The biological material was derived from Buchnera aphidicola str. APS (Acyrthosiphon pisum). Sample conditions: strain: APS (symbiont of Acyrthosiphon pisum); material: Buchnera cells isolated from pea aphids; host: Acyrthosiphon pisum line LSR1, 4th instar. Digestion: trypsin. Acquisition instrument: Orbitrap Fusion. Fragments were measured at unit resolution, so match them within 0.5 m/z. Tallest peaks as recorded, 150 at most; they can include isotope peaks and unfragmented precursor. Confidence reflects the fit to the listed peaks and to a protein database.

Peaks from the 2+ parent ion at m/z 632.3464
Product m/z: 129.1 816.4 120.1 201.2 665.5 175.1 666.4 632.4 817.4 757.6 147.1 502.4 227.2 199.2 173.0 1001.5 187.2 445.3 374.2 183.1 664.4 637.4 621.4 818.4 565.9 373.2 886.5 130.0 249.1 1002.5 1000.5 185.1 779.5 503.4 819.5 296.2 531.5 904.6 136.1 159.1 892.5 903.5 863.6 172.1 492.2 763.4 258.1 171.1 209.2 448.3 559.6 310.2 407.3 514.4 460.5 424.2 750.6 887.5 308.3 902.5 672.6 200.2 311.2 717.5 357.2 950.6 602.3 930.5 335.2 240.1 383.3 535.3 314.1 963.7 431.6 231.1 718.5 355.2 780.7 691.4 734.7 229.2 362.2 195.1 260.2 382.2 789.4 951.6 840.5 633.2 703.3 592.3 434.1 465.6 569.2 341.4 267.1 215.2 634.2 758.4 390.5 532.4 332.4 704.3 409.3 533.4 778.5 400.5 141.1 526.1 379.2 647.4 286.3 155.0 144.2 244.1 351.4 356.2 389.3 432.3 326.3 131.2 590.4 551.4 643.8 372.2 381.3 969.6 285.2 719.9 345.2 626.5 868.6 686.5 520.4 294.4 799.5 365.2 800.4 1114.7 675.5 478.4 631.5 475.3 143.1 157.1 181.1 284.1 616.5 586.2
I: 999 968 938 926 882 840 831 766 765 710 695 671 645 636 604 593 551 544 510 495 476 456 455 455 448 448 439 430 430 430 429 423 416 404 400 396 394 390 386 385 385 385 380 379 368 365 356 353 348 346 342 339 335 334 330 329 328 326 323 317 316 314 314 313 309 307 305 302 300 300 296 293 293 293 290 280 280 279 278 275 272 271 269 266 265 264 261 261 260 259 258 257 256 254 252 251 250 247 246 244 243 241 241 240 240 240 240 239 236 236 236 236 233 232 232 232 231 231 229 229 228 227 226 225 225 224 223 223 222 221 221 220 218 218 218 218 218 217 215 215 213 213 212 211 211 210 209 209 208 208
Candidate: EALSLLTM(+15.99)EKI
Probability: 0.90
PTMs: oxidation on M8
Formula: C55H98N12O19S
Calculated monoisotopic mass: 1262.6792 Da
Precursor error: -0.7 ppm
Backbone bonds with an ion: 7 of 10
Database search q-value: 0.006
Protein match: PTS system mannitol-specific EIICBA component (mtlA, P57635)
Protein positions: 622-632
Peak assignments: 173.0 is a2, 183.1 is b2-H2O, 201.2 is b2, 260.2 is y2, 286.3 is a3, 296.2 is b3-H2O, 314.1 is b3, 372.2 is y3-NH3, 383.3 is b4-H2O, 389.3 is y3, 514.4 is b5, 637.4 is y5, 750.6 is y6, 863.6 is y7, 950.6 is y8, 1114.7 is b10-H2O